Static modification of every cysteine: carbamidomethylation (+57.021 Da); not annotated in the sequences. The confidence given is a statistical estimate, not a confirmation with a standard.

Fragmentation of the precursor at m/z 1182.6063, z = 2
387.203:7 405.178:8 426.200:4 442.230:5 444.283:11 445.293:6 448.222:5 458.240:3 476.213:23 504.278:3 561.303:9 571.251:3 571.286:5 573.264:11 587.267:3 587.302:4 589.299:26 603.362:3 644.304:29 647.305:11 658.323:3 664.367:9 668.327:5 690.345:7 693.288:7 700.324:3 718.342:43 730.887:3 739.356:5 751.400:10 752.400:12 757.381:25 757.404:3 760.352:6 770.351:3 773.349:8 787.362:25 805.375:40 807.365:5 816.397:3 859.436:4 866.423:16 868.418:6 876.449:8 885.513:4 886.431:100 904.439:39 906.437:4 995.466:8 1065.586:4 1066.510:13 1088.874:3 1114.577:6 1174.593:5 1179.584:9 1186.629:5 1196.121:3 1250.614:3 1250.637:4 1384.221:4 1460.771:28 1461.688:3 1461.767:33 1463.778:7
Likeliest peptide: AFADALESVPLALAEN[+0.9840]SGYSPIK
How sure: very strong, 99%
Modified residues: deamidation on N16
Molecular formula: C107H166N24O36
Calculated mass: 2363.1897 Da
Intensity explained: 68%
Neutral mass: 2363.198 Da
Assignments: y4 444.28, y6 664.37, y7 751.40, y8 866.42, y9 995.47, y10 1066.51, y11 1179.58, y12 1250.64, y14 1460.77, y14^2 730.89, b4 405.18, b5 476.21, b6 589.30, b7 718.34, b8 805.38, b9 904.44, b11 1114.58, b6-H2O 571.29, b7-H2O 700.32, b8-H2O 787.36, b9-H2O 886.43, a5 448.22, a6 561.30, a7 690.35, a9 876.45, y14 iso1 1461.77

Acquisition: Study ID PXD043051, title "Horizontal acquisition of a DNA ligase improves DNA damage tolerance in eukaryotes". Species of origin: Adineta vaga. Conditions of this sample: material: whole animal soluble protein extract. The sample was digested using trypsin. Instrument: timsTOF Pro.